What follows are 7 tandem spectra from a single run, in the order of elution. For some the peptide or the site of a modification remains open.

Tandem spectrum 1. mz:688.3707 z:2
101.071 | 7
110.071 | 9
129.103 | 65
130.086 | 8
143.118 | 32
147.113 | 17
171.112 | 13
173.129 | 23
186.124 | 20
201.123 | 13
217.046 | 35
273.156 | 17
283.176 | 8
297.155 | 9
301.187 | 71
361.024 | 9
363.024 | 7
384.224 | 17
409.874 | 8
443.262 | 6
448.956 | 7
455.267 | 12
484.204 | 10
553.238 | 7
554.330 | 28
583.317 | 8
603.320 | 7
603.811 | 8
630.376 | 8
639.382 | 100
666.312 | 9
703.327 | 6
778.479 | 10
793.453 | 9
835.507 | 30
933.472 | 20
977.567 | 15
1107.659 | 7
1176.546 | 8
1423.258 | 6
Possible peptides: {"GISGKGPILAT[Phospho]PGK": 0.99}
Mass error: -0.3 ppm
Fragment ions:
  147.113 y1
  301.187 y3
  553.238 y5
  666.312 y6
  933.472 y9
  603.320 y12²⁺
  171.112 b2
  443.262 b5
  129.103 y1-H2O
  130.086 y1-NH3
  186.124 y2-H2O
  283.176 y3-H2O
  384.224 y4-H3PO4
  455.267 y5-H3PO4
  778.479 y8-H3PO4
  835.507 y9-H3PO4
  1107.659 y12-H3PO4
  554.330 y12-H3PO4²⁺
  297.155 b4-H2O
  977.567 b11-H3PO4
  143.118 a2
  639.382 parent-H3PO4²⁺
  173.129 internal-IS-CO
  201.123 internal-IS
  273.156 internal-SGK

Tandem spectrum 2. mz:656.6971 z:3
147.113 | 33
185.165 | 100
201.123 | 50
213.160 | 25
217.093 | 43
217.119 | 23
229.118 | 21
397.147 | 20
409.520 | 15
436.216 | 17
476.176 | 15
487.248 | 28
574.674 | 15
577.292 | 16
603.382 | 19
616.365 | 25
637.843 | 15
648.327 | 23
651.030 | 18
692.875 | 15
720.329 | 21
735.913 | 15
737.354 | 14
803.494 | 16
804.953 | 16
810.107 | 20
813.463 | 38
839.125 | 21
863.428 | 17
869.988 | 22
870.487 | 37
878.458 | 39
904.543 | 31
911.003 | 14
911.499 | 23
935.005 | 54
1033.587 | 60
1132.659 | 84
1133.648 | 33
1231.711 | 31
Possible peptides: {"VLNGNQ[Ammonia-loss]QVVETSLKQTVK": 0.25, "VLNGNQQ[Ammonia-loss]VVETSLKQTVK": 0.25, "VLN[Ammonia-loss]GNQQVVETSLKQTVK": 0.10, "VLNGN[Ammonia-loss]QQVVETSLKQTVK": 0.10}
Fragment ions (top candidate):
  147.113 y1
  603.382 y5
  803.494 y7
  904.543 y8
  1033.587 y9
  1132.659 y10
  1231.711 y11
  616.365 y11²⁺
  735.913 y13²⁺
  878.458 y16²⁺
  935.005 y17²⁺
  213.160 b2
  737.354 b7
  911.499 b17²⁺
  720.329 b7-NH3
  185.165 a2
  651.030 parent-NH3³⁺
  201.123 internal-SL
  229.118 internal-VE
  397.147 internal-NGNQ[Ammonia-loss]

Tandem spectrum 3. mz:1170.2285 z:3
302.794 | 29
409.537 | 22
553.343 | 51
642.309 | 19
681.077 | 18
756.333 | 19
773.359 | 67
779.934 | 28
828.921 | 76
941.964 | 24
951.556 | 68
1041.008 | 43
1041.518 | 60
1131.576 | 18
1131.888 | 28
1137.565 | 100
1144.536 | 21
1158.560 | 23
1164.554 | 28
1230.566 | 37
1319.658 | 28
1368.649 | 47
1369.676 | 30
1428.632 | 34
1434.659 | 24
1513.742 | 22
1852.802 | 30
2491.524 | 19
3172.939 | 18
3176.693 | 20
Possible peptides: {"KEQAGQMPETAAGEPTPEPPRTSS[Phospho]PTSLPPLAR": 0.55}
Fragment ions:
  553.343 y5
  951.556 y9
  828.921 y15²⁺
  941.964 y17²⁺
  1041.008 y19²⁺
  1368.649 y26²⁺
  642.309 b6
  773.359 b7
  1428.632 b14
  1852.802 b18
  779.934 y15-H3PO4²⁺
  1319.658 y26-H3PO4²⁺
  756.333 b7-NH3
  1230.566 b24-H3PO4²⁺
  1137.565 parent-H3PO4³⁺
  1164.554 parent-NH3³⁺
  1041.518 y19²⁺ iso1

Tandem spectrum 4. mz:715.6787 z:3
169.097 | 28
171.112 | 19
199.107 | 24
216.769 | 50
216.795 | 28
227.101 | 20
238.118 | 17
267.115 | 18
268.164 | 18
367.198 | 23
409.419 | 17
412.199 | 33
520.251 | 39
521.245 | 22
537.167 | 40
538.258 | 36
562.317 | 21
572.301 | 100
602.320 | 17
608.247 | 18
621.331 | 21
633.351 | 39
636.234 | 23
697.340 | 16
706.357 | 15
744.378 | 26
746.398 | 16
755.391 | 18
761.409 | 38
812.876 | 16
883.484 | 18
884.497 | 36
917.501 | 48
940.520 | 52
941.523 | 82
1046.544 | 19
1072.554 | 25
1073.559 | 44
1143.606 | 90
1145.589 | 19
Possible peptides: {"NSS[Phospho]PAVPAPTPEGVQAVNTTK": 0.60, "NS[Phospho]SPAVPAPTPEGVQAVNTTK": 0.25}
Fragment ions (top candidate):
  562.317 y5
  633.351 y6
  761.409 y7
  917.501 y9
  1046.544 y10
  1143.606 y11
  572.301 y11²⁺
  755.391 y15²⁺
  537.167 b5
  636.234 b6
  744.378 y7-NH3
  746.398 y15-H2O²⁺
  538.258 b6-H3PO4
  706.357 b8-H3PO4
  169.097 internal-PA
  171.112 internal-AV
  199.107 internal-PT
  227.101 internal-PE
  268.164 internal-PAV
  367.198 internal-PAPT

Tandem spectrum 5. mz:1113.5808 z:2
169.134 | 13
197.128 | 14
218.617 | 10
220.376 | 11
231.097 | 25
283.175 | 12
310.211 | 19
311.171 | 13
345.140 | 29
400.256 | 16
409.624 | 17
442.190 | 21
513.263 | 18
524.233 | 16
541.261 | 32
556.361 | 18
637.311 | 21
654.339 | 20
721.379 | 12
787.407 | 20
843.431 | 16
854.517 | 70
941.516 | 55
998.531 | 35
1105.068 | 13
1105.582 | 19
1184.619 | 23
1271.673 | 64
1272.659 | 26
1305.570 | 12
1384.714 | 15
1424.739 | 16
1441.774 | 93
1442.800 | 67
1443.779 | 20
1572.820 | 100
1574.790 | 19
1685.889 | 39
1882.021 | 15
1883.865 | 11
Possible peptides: {"TENPVIMGLSSQN[Deamidated]GQLRGPVK": 0.98}
Mass error: -0.2 ppm
Fragment ions:
  400.256 y4
  556.361 y5
  854.517 y8
  1184.619 y11
  1271.673 y12
  1441.774 y14
  721.379 y14²⁺
  1572.820 y15
  1685.889 y16
  1882.021 y18
  941.516 y18²⁺
  998.531 y19²⁺
  231.097 b2
  345.140 b3
  442.190 b4
  541.261 b5
  654.339 b6
  1424.739 y14-NH3
  524.233 b5-NH3
  637.311 b6-NH3
  513.263 a5
  1105.068 parent-NH3²⁺
  169.134 internal-PV-CO
  197.128 internal-PV
  310.211 internal-PVI
  311.171 internal-NPV

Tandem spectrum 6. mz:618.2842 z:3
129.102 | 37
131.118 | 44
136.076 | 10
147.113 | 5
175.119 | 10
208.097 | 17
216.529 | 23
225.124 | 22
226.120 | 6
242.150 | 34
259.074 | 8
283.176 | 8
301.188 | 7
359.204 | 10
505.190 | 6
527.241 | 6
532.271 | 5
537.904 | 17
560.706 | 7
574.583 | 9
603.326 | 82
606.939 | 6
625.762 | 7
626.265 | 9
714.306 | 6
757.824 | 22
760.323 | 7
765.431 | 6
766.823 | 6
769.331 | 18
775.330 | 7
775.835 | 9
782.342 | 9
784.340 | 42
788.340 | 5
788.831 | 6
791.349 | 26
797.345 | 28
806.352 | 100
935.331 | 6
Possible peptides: {"LQPSSSPETGLDPFPSR + a calcium ion in place of two protons (+37.947 Da) (site open)": 0.40}
Fragment ions:
  175.119 y1
  359.204 y3
  603.326 y5
  714.306 y13²⁺
  757.824 y14²⁺
  806.352 y15²⁺
  537.904 y15³⁺
  242.150 b2
  797.345 y15-H2O²⁺
  225.124 b2-NH3
  226.120 internal-QP

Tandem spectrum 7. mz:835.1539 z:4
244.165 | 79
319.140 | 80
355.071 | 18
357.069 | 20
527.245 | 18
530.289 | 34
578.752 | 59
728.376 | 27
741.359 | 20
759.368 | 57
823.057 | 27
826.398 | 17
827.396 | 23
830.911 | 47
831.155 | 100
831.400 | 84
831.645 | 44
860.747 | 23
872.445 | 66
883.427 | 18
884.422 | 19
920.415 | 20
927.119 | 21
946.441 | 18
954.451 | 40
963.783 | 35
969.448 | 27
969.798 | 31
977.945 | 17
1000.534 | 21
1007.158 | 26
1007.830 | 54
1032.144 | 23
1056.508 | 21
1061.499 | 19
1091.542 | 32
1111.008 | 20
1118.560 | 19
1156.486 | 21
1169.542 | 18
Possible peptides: {"NGFIQSLKDDPSQSANVLGEAQKLNDSQAPK with a calcium ion in place of two protons (+37.947 Da); the site is not settled": 0.40}
Fragment ions:
  244.165 y2
  530.289 y5
  759.368 y7
  872.445 y8
  1000.534 y9
  1091.542 y21²⁺
  969.448 y27³⁺
  1007.158 y28³⁺
  319.140 b3
  1156.486 b10
  578.752 b10²⁺
  920.415 b17²⁺
  1169.542 b22²⁺
  1032.144 b29³⁺
  741.359 y7-H2O
  830.911 parent-NH3⁴⁺
  831.155 parent-NH3⁴⁺ iso1
  831.400 parent-NH3⁴⁺ iso2
  831.645 parent-NH3⁴⁺ iso3

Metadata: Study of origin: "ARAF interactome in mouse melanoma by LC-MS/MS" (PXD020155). This one is from Mus musculus. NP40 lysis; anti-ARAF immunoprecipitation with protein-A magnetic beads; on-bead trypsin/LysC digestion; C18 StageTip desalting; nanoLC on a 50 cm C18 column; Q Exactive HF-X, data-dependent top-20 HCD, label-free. Proteolysis was carried out with trypsin. How were the spectra acquired? On Q Exactive HF-X, using HCD.